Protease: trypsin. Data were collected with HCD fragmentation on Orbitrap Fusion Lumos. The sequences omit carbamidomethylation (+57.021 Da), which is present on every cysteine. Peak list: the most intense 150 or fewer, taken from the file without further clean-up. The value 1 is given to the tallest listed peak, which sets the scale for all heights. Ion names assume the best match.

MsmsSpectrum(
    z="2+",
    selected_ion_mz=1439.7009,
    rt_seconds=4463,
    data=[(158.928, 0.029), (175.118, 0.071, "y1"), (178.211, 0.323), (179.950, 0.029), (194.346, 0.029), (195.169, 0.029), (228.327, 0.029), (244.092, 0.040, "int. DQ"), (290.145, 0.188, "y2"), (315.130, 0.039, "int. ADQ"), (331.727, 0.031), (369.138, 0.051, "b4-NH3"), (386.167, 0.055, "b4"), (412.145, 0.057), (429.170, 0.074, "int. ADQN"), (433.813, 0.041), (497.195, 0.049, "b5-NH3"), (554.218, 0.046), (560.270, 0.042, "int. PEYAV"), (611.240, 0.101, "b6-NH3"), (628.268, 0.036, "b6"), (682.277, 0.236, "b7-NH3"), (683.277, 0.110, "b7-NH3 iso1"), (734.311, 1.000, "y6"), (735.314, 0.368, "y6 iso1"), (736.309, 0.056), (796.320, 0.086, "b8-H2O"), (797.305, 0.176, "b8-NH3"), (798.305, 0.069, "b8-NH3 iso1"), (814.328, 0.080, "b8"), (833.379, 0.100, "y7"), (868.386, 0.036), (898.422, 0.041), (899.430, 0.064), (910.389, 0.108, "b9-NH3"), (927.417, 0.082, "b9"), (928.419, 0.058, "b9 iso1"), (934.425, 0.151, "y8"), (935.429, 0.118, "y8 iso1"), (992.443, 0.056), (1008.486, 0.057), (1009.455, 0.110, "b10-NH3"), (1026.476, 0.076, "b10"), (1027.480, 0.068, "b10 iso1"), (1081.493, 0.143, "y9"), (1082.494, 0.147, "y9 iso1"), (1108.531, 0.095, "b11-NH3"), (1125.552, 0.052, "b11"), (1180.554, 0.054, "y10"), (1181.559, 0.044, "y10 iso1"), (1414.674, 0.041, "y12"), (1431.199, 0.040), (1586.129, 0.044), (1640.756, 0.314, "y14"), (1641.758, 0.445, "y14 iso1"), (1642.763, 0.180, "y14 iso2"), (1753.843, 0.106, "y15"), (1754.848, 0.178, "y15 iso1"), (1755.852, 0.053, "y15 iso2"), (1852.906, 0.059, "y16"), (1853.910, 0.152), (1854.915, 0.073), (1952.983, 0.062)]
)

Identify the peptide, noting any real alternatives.
QAADQNADLVVLPEYAVFTVPTMDDR - 99%

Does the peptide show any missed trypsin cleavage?
Missed cleavages: none.

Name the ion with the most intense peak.
The signal at m/z 734.311 corresponds to y6, namely the last 6 residues (PTMDDR), charge 1+.

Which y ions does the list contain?
y1, y2, y6, y7, y8, y9, y10, y12, y14, y15 and y16.